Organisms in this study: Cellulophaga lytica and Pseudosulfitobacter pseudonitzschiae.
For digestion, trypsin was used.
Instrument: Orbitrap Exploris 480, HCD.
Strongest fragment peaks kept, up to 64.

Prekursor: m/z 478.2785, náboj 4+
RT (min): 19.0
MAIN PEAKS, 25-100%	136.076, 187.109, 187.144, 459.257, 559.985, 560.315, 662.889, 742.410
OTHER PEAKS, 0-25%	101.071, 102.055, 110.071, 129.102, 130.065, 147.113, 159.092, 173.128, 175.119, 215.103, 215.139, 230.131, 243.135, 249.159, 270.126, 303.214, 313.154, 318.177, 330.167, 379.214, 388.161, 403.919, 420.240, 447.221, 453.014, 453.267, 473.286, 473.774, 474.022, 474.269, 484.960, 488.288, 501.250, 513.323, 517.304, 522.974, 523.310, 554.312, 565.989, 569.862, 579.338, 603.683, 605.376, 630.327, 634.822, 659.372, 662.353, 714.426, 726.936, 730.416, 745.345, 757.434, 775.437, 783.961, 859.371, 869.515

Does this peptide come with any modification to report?
No, nothing to report.

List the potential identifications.
TLENKDALRPELNLKR
Estimated confidence: very strong, 99%

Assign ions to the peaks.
{"y1": 175.119, "y2": 303.214, "y7": 869.515, "y9²⁺": 569.862, "y10²⁺": 605.376, "y10³⁺": 403.919, "y11²⁺": 662.889, "y12²⁺": 726.936, "y12³⁺": 484.960, "y13²⁺": 783.961, "y13³⁺": 522.974, "y14³⁺": 565.989, "y15³⁺": 603.683, "y15⁴⁺": 453.014, "b2": 215.139, "a2": 187.144, "precursor-H2O⁴⁺": 473.774, "precursor-NH3⁴⁺": 474.022, "imm E": 102.055, "y15⁴⁺ 13C": 453.267, "precursor-NH3⁴⁺ 13C": 474.269, "y13³⁺ 13C": 523.310}
Probably co-isolated: YIKEQIVIENGK (3+), giving y1 147.113, y3 318.177, y4 447.221, y6 659.372, b5 662.353, b6 775.437